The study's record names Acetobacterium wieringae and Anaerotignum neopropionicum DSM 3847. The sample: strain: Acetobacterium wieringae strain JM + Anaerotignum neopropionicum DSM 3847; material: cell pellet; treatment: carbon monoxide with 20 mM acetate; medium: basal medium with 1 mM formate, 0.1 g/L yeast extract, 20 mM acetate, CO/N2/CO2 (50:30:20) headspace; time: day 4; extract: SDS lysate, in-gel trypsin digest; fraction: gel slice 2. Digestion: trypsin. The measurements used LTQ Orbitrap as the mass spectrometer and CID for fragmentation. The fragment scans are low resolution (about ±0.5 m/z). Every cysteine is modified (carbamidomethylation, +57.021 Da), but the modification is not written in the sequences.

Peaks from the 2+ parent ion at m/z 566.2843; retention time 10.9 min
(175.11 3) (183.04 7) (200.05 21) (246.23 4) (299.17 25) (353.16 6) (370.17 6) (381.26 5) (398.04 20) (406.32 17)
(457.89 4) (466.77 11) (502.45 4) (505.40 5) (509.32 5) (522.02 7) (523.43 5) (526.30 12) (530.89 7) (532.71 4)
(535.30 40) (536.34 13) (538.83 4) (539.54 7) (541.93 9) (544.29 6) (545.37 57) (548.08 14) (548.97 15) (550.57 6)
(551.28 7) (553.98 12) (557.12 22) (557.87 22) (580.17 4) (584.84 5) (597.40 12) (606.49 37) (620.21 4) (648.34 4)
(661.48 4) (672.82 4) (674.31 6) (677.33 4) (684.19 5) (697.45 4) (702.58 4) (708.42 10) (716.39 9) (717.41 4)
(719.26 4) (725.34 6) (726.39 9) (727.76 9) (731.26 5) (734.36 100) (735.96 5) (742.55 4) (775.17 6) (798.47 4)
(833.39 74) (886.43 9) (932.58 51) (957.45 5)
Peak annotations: 175.11 (y1 +R); 246.23 (y2 +A); 406.32 (y3 +C); 535.30 (y4 +E); 606.49 (y5 +A); 734.36 (y6 +Q); 833.39 (y7 +V); 932.58 (y8 +V); 466.77 (y8++); 530.89 (y9++ +Q); 200.05 (b2 +AQ); 299.17 (b3 +V); 526.30 (b5 +VQ); 597.40 (b6 +A); 726.39 (b7 +E); 886.43 (b8 +C); 957.45 (b9 +A); 716.39 (y6-H2O); 183.04 (b2-NH3); 381.26 (b4-NH3); 509.32 (b5-NH3); 708.42 (b7-H2O); 370.17 (a4); 557.12 (parent-H2O++); 536.34 (y4 isotope)
Matches: {"AQVVQAECAR": "high, 99%"}
Chemical formula: C45H78N16O16S
Monoisotopic mass: 1130.5502 Da
Precursor mass error: +3.4 ppm
Share of listed intensity explained: 62%
From protein: Cobyric acid synthase (cobQ, A0ABY6HIU1)
Organism: Acetobacterium wieringae